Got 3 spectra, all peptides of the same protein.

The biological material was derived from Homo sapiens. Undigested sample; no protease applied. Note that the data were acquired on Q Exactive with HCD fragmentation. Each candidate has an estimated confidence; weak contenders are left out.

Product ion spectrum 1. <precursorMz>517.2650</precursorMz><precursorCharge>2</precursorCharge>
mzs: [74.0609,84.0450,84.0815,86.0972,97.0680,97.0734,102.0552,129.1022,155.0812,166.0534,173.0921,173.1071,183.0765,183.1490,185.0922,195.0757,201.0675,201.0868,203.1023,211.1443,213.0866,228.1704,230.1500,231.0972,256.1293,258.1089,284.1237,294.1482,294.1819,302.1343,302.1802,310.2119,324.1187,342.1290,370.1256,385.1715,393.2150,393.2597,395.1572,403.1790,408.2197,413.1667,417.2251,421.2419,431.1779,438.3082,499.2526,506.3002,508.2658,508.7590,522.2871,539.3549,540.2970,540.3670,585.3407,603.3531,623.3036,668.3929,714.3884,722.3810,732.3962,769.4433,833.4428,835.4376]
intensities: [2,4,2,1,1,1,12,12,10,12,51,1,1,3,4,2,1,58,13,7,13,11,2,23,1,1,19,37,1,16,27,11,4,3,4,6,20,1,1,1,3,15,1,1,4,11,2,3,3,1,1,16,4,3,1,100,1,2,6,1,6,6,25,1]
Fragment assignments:
  603.3531 y5
  201.0868 b2
  173.0921 a2
  294.1482 y2
  302.1802 y5 2+
  833.4428 y7
  231.0972 internal ET
  393.2150 y3
  284.1237 b3-H2O
  302.1343 b3
  539.3549 y5-CH4SO
  413.1667 b4-H2O
  213.0866 internal ET-H2O
  203.1023 internal ET-CO
  166.0534 y1
  102.0552 imm(E)
  438.3082 internal PIVK
  228.1704 internal VK
  310.2119 internal PIV
  211.1443 internal PI
  732.3962 y6
  769.4433 y7-CH4SO
  714.3884 y6-H2O
  84.0450 imm(E-H2O)
  431.1779 b4
  408.2197 y7-H2O 2+
  506.3002 y4
  183.1490 internal PI-CO
  668.3929 y6-CH4SO
  230.1500 y2-CH4SO
  74.0609 imm(T)
  84.0815 imm(K-NH3)
  403.1790 a4
  623.3036 b6-H2O
  417.2251 y7 2+
  86.0972 imm(L/I)
  183.0765 b2-H2O
Ranking:
1. AETEPIVKM[Oxidation] [near certain]

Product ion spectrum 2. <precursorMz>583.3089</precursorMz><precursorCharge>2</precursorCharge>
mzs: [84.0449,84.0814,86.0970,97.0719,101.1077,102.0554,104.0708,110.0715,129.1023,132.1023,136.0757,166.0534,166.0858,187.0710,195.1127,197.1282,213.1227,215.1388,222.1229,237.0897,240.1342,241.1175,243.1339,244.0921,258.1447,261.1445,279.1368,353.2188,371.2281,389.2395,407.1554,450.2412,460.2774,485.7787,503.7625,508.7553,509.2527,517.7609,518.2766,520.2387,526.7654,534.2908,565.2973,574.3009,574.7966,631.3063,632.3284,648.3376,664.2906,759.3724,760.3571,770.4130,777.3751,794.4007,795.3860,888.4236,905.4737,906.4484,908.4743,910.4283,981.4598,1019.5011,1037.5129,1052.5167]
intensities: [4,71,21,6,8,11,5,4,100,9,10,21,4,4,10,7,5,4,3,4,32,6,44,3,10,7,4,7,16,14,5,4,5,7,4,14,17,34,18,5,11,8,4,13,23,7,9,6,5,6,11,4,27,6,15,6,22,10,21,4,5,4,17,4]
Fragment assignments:
  84.0814 imm(K-NH3)
  243.1339 y2-H2O
  517.7609 b8 2+
  240.1342 b2-H2O
  777.3751 b6
  574.7966 p-NH3 2+
  905.4737 b7
  86.0970 imm(L/I)
  908.4743 y7
  518.2766 y4
  1037.5129 y8
  509.2527 b8-NH3 2+
  371.2281 b3
  795.3860 y6
  508.7553 b8-H2O 2+
  389.2395 y3
  574.3009 p-H2O 2+
  102.0554 imm(E)
  760.3571 b6-NH3
  258.1447 b2
  136.0757 imm(Y)
  632.3284 y5
  132.1023 y1
  534.2908 b4
  101.1077 a1
  261.1445 y2
  353.2188 b3-H2O
  631.3063 b5-NH3
  241.1175 b2-NH3
  648.3376 b5
  759.3724 b6-H2O
  407.1554 internal YNE
  520.2387 internal EIYN
  84.0449 imm(E-H2O)
  1019.5011 y8-H2O
  244.0921 internal NE
Ranking:
1. KEIYNEKEL [near certain]

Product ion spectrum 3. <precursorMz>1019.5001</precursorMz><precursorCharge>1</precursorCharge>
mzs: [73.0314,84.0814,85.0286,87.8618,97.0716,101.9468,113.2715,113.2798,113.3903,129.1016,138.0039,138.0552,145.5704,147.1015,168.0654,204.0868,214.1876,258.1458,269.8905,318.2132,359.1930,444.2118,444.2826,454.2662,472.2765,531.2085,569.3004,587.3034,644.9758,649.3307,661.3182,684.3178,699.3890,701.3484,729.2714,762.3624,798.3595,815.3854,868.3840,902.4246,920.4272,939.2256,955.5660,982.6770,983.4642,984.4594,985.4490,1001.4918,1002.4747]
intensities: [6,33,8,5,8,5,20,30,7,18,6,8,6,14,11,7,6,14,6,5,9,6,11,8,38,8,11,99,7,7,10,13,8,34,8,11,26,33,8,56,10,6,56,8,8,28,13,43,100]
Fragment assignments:
  1002.4747 p-NH3
  587.3034 b5
  902.4246 b8
  1001.4918 p-H2O
  472.2765 b4
  701.3484 b6
  815.3854 b7
  84.0814 imm(K-NH3)
  798.3595 b7-NH3
  258.1458 b2
  684.3178 b6-NH3
  444.2826 a4
  762.3624 y7
  569.3004 b5-H2O
  661.3182 y6
  359.1930 b3
  454.2662 b4-H2O
  531.2085 y5-NH3
  444.2118 internal TIDN
Ranking:
1. KETIDNNSV [near certain]

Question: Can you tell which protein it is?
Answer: Eukaryotic translation initiation factor 3 subunit E (EIF3E, P60228).

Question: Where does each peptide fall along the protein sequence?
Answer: KEIYNEKEL (29-37), AETEPIVKM (86-94), KETIDNNSV (193-201).

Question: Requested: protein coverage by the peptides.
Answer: Sequence coverage is 6% (27 of 445 residues).